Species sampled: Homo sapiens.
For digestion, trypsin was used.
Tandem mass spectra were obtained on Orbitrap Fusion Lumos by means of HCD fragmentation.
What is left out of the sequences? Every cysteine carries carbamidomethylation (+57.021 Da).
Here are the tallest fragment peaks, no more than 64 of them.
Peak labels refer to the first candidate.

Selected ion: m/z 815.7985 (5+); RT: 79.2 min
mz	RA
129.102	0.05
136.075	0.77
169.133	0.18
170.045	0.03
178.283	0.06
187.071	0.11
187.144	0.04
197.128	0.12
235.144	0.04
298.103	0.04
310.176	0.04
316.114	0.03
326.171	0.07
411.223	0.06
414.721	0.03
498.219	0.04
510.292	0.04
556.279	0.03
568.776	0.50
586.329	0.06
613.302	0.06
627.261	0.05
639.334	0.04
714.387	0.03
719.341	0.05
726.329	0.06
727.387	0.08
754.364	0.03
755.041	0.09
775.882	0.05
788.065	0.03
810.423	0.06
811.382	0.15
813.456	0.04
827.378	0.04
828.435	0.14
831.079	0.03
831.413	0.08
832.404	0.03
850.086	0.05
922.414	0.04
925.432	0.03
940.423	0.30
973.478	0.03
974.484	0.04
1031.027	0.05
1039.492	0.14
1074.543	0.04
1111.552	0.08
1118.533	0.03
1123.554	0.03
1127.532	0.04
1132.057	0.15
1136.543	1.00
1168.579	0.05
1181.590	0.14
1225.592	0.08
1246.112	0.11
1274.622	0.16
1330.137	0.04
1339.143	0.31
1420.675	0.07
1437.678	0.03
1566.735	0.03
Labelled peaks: y2 310.18 | y3 411.22 | y4 510.29 | y5 639.33 | y6 754.36 | y7 811.38 | y8 940.42 | y9 1039.49 | y10 1136.54 | y10²⁺ 568.78 | b7 727.39 | b8 828.44 | b8²⁺ 414.72 | b11 1111.55 | b11²⁺ 556.28 | b12 1168.58 | b13 1225.59 | b13²⁺ 613.30 | b15 1437.68 | b15²⁺ 719.34 | b16²⁺ 775.88 | b19²⁺ 974.48 | b20²⁺ 1031.03 | b21²⁺ 1074.54 | b22²⁺ 1132.06 | b22³⁺ 755.04 | b23²⁺ 1181.59 | b23³⁺ 788.07 | b24²⁺ 1246.11 | b24³⁺ 831.08 | b25²⁺ 1274.62 | b25³⁺ 850.09 | b26²⁺ 1339.14 | b27²⁺ 1420.68 | y1-H2O 129.10 | y8-H2O 922.41 | y10-H2O 1118.53 | y14-H2O 1566.74 | b8-H2O 810.42 | b22-NH3²⁺ 1123.55 | b26-H2O²⁺ 1330.14 | int VP-CO 169.13 | int AD 187.07 | int VP 197.13 | int EGE-H2O 298.10 | int EGE 316.11 | int PDI 326.17 | int PVEGD 498.22 | int PVEGDE 627.26 | imm(Y) 136.08 | b24³⁺+i 831.41
Ranking: {"SKGHGFITPADGGPDIFLHISDVEGEYVPVEGDEVTYK": "99%"}
Molecular formula: C184H272N44O61
Monoisotopic mass: 4073.9535 Da
Precursor mass error: +0.7 ppm
Share of listed intensity explained: 92%
Bond coverage: 25 of 37